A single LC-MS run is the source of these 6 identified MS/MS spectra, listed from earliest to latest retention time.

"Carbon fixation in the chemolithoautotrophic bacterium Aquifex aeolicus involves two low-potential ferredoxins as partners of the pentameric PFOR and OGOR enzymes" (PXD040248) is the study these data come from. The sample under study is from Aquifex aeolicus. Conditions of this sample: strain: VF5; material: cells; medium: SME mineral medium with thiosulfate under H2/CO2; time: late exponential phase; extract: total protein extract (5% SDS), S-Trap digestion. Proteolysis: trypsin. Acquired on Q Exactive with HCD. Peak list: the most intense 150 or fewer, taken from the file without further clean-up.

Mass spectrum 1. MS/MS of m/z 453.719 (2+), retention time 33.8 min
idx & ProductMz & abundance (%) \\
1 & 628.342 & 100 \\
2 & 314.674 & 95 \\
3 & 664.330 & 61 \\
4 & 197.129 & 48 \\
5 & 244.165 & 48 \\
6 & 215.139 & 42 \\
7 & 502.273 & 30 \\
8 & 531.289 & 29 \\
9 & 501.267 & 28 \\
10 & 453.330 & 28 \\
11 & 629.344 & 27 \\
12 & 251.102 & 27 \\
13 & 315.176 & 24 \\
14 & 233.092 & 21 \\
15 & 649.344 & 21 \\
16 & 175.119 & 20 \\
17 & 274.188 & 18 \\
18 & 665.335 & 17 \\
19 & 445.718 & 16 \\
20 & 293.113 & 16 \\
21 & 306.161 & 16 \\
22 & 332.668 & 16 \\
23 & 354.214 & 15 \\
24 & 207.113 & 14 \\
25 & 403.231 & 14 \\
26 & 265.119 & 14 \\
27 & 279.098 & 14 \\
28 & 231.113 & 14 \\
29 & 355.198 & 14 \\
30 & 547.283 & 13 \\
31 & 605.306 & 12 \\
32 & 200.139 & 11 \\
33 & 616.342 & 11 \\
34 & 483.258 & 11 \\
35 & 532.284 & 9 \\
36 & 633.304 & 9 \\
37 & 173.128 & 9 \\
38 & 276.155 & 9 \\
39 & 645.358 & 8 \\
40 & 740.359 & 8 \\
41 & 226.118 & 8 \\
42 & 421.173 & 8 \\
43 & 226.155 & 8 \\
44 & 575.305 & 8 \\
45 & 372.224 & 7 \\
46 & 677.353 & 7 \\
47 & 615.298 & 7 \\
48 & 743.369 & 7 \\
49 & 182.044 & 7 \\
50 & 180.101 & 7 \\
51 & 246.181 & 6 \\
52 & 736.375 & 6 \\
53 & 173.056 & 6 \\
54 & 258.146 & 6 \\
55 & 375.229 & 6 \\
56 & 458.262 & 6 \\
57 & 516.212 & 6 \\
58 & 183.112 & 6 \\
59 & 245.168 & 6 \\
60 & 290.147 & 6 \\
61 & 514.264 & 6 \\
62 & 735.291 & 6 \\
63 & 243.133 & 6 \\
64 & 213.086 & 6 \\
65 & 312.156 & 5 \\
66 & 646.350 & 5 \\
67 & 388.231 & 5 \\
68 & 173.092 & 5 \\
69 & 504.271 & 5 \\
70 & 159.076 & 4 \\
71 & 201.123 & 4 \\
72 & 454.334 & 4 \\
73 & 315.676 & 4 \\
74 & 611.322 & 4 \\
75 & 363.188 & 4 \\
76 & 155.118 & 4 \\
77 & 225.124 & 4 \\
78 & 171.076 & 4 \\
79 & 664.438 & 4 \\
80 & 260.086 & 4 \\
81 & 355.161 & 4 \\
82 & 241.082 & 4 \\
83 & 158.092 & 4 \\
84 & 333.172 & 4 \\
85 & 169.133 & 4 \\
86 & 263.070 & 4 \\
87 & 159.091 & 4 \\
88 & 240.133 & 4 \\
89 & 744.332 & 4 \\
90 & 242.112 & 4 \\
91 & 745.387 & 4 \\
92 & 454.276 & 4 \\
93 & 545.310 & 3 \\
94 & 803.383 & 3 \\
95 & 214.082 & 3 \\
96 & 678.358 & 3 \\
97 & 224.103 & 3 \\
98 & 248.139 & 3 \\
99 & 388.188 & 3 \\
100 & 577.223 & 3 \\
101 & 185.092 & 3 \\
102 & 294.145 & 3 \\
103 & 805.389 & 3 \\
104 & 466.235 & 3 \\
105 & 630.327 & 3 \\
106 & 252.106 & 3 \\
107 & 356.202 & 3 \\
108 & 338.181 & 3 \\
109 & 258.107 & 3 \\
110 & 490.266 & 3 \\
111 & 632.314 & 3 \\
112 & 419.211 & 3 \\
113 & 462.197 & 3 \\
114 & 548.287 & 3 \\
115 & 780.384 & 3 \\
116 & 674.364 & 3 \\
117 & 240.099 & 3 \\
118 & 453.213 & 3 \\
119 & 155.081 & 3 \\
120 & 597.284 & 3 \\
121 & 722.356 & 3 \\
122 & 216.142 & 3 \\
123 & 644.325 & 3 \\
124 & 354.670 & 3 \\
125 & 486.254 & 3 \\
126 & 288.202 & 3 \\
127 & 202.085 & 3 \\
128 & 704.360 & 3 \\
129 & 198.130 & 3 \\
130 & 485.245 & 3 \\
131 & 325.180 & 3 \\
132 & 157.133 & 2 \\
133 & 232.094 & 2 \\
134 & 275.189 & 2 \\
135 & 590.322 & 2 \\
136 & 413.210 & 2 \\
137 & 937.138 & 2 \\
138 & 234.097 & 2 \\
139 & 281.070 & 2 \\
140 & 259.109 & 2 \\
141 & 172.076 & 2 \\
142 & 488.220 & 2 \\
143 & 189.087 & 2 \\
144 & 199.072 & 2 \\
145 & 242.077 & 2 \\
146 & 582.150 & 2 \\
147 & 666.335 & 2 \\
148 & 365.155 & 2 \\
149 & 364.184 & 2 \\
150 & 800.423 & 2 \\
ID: YDPQEVR (99%)
Labelled peaks: 628.34 y5; 314.67 y5^2+; 531.29 y4; 629.34 y5 iso1; 251.10 a2; 315.18 y5^2+ iso1; 175.12 y1; 274.19 y2; 306.16 y5-NH3^2+; 403.23 y3; 279.10 b2; 743.37 y6; 514.26 y4-NH3; 315.68 y5^2+ iso2; 611.32 y5-NH3; 355.16 internal-PQE; 158.09 y1-NH3; 252.11 a2 iso1; 275.19 y2 iso1

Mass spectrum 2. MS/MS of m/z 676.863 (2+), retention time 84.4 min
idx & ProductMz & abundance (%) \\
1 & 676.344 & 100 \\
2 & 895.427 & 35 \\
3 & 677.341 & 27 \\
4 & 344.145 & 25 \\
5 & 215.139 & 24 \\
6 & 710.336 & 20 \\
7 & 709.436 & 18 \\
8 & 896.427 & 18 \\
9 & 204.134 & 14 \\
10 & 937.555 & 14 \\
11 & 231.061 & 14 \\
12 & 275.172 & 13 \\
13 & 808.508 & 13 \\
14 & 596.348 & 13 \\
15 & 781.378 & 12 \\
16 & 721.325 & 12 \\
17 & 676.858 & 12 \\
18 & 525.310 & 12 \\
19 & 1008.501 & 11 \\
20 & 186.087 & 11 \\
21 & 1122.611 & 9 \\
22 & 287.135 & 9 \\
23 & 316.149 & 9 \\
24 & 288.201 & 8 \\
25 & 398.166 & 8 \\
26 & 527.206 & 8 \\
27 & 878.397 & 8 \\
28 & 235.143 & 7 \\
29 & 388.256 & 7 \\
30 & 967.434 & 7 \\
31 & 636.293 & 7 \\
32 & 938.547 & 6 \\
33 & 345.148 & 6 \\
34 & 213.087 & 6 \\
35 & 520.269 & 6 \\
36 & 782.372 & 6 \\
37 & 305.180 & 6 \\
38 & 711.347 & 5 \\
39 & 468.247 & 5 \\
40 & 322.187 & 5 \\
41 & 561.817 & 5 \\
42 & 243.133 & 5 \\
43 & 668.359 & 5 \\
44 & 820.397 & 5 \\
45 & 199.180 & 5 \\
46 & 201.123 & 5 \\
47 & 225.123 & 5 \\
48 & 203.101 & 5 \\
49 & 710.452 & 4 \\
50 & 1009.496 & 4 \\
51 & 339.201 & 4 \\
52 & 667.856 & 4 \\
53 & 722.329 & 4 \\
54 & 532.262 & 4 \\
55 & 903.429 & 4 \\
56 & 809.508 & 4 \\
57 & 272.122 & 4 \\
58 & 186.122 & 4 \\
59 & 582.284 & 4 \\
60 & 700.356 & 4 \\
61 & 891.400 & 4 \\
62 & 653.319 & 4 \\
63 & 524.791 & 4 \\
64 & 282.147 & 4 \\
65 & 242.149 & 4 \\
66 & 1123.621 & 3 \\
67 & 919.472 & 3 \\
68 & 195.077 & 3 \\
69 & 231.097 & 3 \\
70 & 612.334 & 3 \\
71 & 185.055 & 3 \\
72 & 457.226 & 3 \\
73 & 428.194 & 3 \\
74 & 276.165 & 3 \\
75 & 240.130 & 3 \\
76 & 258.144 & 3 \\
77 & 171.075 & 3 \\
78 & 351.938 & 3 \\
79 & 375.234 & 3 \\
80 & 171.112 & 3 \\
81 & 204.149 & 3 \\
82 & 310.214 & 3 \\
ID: ETGQEVLAHIAGK (99%)
Labelled peaks: 709.44 y7; 204.13 y2; 937.56 y9; 275.17 y3; 808.51 y8; 596.35 y6; 676.86 precursor^2+; 525.31 y5; 1122.61 y11; 287.14 internal-TGQ; 398.17 b4-H2O; 527.21 b5-H2O; 388.26 y4; 213.09 b2-H2O; 322.19 internal-LAH; 561.82 y11^2+; 668.36 precursor-NH3^2+; 203.10 a2; 667.86 precursor-H2O^2+; 809.51 y8 iso1; 186.12 y2-H2O; 524.79 y10-NH3^2+; 242.15 internal-IAG; 1123.62 y11 iso1; 231.10 b2; 612.33 y12^2+; 258.14 y3-NH3

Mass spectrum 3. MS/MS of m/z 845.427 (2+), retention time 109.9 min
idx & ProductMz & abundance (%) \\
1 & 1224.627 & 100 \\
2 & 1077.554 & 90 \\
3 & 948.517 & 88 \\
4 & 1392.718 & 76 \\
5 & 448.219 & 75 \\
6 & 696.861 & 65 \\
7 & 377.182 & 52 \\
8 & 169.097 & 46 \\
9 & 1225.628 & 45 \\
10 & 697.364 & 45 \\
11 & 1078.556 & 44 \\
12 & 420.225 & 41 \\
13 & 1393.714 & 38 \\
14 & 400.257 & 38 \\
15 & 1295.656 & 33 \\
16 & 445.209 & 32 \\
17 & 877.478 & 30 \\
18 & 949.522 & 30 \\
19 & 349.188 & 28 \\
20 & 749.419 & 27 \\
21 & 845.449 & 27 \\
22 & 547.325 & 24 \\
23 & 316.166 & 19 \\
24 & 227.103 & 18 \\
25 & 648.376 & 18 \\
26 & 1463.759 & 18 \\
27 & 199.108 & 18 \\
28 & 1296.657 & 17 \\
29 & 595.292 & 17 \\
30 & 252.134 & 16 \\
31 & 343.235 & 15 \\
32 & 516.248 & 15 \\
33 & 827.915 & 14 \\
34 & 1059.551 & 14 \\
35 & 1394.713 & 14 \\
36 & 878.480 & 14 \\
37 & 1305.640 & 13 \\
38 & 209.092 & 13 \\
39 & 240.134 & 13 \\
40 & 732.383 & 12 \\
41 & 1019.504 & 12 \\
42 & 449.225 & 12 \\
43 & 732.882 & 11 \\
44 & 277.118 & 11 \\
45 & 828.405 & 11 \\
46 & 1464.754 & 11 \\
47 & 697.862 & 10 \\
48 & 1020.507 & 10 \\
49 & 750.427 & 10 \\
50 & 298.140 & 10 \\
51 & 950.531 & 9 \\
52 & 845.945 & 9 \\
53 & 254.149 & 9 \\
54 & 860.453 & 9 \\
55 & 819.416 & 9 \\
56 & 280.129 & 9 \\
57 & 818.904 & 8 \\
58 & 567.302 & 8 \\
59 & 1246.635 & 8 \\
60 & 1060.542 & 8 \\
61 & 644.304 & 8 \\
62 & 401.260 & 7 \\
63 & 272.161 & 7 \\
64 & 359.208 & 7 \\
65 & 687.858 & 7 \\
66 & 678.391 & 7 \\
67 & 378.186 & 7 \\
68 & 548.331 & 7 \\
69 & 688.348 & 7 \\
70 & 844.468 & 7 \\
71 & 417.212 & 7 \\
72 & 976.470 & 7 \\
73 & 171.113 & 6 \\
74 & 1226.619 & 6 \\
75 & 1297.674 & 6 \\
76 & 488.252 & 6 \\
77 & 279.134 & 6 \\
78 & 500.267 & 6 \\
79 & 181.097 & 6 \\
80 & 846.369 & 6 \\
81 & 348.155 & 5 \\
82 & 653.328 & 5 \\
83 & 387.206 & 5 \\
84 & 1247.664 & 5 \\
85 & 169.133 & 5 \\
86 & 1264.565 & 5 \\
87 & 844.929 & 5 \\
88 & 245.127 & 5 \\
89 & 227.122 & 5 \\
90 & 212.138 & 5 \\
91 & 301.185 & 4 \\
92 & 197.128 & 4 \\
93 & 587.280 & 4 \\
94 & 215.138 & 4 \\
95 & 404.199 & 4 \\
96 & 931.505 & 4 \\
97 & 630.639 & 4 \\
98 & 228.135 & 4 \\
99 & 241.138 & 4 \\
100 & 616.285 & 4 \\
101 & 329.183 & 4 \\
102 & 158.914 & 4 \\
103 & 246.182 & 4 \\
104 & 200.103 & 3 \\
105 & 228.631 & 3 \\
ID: EPAPAFEAQTTFGPVK (99%)
Labelled peaks: 1224.63 y11; 1077.55 y10; 948.52 y9; 1392.72 y13; 448.22 b5-H2O; 696.86 y13^2+; 377.18 b4-H2O; 169.10 internal-PA; 1225.63 y11 iso1; 697.36 y13^2+ iso1; 1078.56 y10 iso1; 1393.71 y13 iso1; 400.26 y4; 1295.66 y12; 445.21 internal-PAFE; 877.48 y8; 949.52 y9 iso1; 749.42 y7; 547.33 y5; 316.17 internal-PAF; 227.10 b2; 648.38 y6; 1463.76 y14; 199.11 a2; 1296.66 y12 iso1; 595.29 b6-H2O; 343.24 y3; 516.25 internal-PAFEA; 1059.55 y10-H2O; 1394.71 y13 iso2; 878.48 y8 iso1; 209.09 b2-H2O; 240.13 internal-APA; 732.38 y14^2+; 449.23 b5-H2O iso1; 732.88 y14^2+ iso1; 277.12 internal-FE; 1464.75 y14 iso1; 697.86 y13^2+ iso2; 750.43 y7 iso1; 298.14 b3; 950.53 y9 iso2; 254.15 internal-GPV; 860.45 y8-NH3; 280.13 b3-H2O; 644.30 internal-PAFEAQ; 401.26 y4 iso1; 687.86 y13-H2O^2+; 378.19 b4-H2O iso1; 548.33 y5 iso1; 688.35 y13-NH3^2+; 348.16 internal-AFE; 387.21 internal-APAF; 169.13 internal-PV-CO; 197.13 internal-PV; 241.14 internal-APA iso1; 246.18 y2; 200.10 internal-AQ

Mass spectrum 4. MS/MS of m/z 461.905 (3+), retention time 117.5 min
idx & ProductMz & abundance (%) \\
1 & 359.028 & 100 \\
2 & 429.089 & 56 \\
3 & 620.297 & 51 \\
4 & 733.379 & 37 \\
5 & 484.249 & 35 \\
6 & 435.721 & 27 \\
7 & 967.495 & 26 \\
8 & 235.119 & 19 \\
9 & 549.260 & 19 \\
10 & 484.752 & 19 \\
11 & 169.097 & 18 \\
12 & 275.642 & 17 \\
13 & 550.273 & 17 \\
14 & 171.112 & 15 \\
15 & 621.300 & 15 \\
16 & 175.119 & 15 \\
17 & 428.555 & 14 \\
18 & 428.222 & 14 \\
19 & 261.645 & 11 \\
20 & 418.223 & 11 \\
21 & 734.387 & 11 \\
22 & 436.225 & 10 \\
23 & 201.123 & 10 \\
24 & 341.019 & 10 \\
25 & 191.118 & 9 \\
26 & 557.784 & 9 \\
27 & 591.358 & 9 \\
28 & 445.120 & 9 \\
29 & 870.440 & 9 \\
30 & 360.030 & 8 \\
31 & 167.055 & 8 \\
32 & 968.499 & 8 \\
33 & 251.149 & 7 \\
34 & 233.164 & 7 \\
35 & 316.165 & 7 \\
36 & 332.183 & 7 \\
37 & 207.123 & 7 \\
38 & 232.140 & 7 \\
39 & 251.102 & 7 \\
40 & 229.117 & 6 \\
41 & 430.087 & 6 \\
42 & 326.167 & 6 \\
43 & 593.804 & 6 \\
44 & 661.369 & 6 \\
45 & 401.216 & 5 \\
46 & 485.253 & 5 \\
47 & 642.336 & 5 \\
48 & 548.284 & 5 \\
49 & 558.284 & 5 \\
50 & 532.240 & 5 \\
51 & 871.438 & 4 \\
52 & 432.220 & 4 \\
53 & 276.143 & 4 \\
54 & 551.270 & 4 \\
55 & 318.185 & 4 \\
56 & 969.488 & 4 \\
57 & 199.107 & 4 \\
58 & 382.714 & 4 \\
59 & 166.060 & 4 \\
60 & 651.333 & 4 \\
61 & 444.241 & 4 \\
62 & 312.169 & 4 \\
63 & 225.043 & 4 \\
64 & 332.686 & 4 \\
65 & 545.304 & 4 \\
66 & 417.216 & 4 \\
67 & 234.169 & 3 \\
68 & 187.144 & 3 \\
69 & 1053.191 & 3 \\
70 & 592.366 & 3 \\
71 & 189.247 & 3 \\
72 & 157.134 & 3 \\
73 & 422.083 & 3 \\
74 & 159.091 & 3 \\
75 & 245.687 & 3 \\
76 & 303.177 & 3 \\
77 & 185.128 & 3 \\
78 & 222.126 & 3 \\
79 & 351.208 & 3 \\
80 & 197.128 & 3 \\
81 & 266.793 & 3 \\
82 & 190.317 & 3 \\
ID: TPAFPHLAMGWR (99%)
Labelled peaks: 620.30 y5; 733.38 y6; 484.25 y8^2+; 435.72 y7^2+; 967.50 y8; 549.26 y4; 484.75 y8^2+ iso1; 550.27 internal-PAFPH; 171.11 a2; 621.30 y5 iso1; 175.12 y1; 428.56 y11^3+ iso1; 428.22 y11^3+; 418.22 y3; 734.39 y6 iso1; 436.23 y7^2+ iso1; 557.78 y9^2+; 870.44 y7; 968.50 y8 iso1; 316.17 internal-PAF; 326.17 b6^2+; 485.25 y8^2+ iso2; 558.28 y9^2+ iso1; 532.24 y4-NH3; 871.44 y7 iso1; 199.11 b2; 382.71 b7^2+; 651.33 b6; 417.22 b4; 159.09 imm W

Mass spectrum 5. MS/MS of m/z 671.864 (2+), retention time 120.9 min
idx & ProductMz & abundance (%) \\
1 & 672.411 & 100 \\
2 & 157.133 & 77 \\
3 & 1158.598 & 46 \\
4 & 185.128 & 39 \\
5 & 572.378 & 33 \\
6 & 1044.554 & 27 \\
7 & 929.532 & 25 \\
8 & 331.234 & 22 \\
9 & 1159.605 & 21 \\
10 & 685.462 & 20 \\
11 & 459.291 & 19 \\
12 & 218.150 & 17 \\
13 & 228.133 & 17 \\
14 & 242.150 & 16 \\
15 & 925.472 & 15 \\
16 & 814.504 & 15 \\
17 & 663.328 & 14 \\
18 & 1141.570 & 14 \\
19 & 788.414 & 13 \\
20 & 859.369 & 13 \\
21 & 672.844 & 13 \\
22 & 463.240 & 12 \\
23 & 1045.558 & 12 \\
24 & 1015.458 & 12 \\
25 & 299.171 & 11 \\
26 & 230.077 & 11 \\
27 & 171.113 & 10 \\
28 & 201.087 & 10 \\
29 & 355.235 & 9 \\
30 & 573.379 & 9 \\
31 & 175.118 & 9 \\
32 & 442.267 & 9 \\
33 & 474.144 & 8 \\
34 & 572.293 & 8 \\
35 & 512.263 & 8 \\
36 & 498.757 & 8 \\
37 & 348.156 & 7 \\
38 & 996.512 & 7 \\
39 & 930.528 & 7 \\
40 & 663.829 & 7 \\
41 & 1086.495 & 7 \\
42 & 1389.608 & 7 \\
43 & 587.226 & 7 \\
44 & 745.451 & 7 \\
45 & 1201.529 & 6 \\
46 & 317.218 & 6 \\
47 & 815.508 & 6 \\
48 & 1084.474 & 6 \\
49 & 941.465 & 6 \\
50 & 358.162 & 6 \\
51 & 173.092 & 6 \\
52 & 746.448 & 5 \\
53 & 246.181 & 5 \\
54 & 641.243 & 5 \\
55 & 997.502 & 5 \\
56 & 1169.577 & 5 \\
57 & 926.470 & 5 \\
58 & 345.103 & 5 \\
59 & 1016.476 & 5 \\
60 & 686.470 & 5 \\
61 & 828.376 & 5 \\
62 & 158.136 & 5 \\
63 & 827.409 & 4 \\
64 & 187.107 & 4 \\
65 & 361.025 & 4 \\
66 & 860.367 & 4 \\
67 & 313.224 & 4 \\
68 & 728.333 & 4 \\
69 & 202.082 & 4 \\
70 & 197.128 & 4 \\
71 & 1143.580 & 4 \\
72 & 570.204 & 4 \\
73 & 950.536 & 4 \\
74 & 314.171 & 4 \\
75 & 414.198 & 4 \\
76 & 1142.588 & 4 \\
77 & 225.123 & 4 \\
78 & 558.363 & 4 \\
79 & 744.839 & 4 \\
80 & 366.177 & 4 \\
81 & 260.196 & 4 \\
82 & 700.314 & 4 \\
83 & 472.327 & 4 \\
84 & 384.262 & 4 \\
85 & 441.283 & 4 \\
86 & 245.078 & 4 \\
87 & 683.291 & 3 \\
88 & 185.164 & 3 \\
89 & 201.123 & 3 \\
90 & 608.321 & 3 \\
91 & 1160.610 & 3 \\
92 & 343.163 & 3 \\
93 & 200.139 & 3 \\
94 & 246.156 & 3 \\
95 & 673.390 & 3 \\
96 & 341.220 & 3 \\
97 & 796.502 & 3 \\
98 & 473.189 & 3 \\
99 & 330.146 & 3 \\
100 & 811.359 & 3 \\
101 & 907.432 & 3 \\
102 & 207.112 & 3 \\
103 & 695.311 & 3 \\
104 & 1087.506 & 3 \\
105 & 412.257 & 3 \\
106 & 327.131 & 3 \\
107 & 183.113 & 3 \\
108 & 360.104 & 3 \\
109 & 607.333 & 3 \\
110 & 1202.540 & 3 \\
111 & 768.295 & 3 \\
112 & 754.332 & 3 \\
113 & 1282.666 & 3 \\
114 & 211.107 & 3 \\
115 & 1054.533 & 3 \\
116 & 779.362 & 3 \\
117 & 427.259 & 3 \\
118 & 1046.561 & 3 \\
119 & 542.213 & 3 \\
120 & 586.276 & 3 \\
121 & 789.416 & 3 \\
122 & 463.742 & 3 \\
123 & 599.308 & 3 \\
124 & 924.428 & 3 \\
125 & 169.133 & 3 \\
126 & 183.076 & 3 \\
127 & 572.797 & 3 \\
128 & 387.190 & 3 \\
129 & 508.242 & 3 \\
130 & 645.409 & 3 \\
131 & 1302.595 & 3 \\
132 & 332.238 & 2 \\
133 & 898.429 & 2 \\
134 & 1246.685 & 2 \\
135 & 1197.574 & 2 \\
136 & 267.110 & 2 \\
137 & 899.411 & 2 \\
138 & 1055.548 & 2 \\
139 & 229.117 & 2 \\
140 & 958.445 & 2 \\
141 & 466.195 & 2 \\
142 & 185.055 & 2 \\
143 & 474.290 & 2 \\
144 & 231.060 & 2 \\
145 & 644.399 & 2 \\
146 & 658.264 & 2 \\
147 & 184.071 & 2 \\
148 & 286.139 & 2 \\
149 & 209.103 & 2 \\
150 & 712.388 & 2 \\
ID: ALNDDEILQLAK (99%)
Labelled peaks: 157.13 a2; 1158.60 y10; 185.13 b2; 572.38 y5; 1044.55 y9; 929.53 y8; 331.23 y3; 1159.61 y10 iso1; 685.46 y6; 459.29 y4; 218.15 y2; 228.13 internal-LN; 242.15 internal-LQ; 814.50 y7; 1141.57 y10-NH3; 1045.56 y9 iso1; 299.17 b3; 230.08 internal-ND; 355.24 internal-ILQ; 573.38 y5 iso1; 442.27 y4-NH3; 474.14 internal-NDDE; 930.53 y8 iso1; 815.51 y7 iso1; 358.16 internal-DEI; 641.24 b6-NH3; 345.10 internal-NDD; 686.47 y6 iso1; 158.14 a2 iso1; 313.22 y3-H2O; 202.08 internal-ND-CO; 414.20 b4; 441.28 y4-H2O; 245.08 internal-DE; 201.12 y2-NH3; 1160.61 y10 iso2; 343.16 internal-LND; 200.14 y2-H2O; 473.19 internal-DDEI; 360.10 internal-DDE; 754.33 b7-NH3; 1046.56 y9 iso2; 332.24 y3 iso1; 231.06 internal-DD; 658.26 b6

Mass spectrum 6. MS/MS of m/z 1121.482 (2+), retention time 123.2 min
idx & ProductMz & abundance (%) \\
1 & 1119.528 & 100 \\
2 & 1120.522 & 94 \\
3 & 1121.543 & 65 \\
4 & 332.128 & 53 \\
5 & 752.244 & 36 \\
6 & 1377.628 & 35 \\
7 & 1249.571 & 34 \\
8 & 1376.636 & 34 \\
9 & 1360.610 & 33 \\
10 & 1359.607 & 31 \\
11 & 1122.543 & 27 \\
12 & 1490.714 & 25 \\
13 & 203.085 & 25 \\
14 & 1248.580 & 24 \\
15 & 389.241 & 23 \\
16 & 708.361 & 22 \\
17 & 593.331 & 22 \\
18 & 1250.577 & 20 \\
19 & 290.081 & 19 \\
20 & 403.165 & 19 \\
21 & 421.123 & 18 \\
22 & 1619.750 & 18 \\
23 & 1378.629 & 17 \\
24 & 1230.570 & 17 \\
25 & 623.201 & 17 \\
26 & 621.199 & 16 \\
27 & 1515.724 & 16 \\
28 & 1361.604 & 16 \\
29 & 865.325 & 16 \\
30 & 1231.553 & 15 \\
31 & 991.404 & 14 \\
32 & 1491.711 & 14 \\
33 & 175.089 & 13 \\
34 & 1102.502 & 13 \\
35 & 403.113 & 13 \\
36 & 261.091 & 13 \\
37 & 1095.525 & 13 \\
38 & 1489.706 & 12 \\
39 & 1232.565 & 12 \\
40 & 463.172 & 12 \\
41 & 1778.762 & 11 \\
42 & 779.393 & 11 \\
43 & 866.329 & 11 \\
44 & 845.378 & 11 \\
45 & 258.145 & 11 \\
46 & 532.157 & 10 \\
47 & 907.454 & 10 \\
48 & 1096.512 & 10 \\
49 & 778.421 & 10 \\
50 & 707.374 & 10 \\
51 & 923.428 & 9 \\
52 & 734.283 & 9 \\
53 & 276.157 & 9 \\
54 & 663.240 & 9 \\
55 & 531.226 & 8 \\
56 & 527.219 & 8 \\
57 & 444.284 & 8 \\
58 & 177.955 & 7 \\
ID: AMEMC[+57.0215]EIQEPDEANGFIEK via the M+1 peak (99%)
Labelled peaks: 1119.53 y10; 1120.52 y10 iso1; 332.13 b3; 752.24 b6; 1377.63 y12 iso1; 1376.64 y12; 1360.61 y12-NH3 iso1; 1359.61 y12-NH3; 1490.71 y13 iso1; 203.09 b2; 1248.58 y11; 389.24 y3; 593.33 y5; 290.08 internal-C[+57.0215]E; 403.17 internal-C[+57.0215]EI; 421.12 internal-EMC[+57.0215]; 1378.63 y12 iso2; 1230.57 y11-H2O; 623.20 b5; 1361.60 y12-NH3 iso2; 865.33 b7; 1231.55 y11-NH3; 1491.71 y13 iso2; 175.09 a2; 1102.50 y10-NH3; 403.11 internal-EMC[+57.0215]-H2O; 261.09 internal-ME; 1489.71 y13; 1232.57 y11-NH3 iso1; 463.17 b4; 866.33 b7 iso1; 258.15 y2-H2O; 907.45 y8; 778.42 y7; 707.37 y6; 276.16 y2; 531.23 internal-C[+57.0215]EIQ